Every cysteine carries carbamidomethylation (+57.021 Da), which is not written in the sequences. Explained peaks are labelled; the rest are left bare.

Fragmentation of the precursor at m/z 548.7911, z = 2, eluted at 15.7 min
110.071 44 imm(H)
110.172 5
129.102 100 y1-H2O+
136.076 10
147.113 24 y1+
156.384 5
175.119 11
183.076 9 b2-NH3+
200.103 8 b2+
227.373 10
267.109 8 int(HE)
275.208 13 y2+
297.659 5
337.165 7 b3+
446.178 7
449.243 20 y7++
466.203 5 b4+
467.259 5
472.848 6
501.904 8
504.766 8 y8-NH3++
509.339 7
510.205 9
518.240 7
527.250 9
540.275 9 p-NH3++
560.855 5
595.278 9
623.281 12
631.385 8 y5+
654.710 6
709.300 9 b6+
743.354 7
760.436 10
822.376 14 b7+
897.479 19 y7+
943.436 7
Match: AQHEENIKK 0.99
Modifications: none
Formula: C46H77N15O16
Calculated monoisotopic mass: 1095.5673 Da
Mass error: +0.3 ppm
Matched intensity: 65%
Cleavages seen: 6 of 8
Organism: Homo sapiens
Precursor neutral mass: 1095.568 Da
Stretches of unproven order: A1-Q2, E5-N6

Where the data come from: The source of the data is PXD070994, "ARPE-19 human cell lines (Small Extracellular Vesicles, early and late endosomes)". The sample was taken from Homo sapiens. Recorded for this sample: strain: ARPE-19; material: late endosomes; genotype: wild type. Protease used: trypsin. Acquisition was done on Q Exactive HF.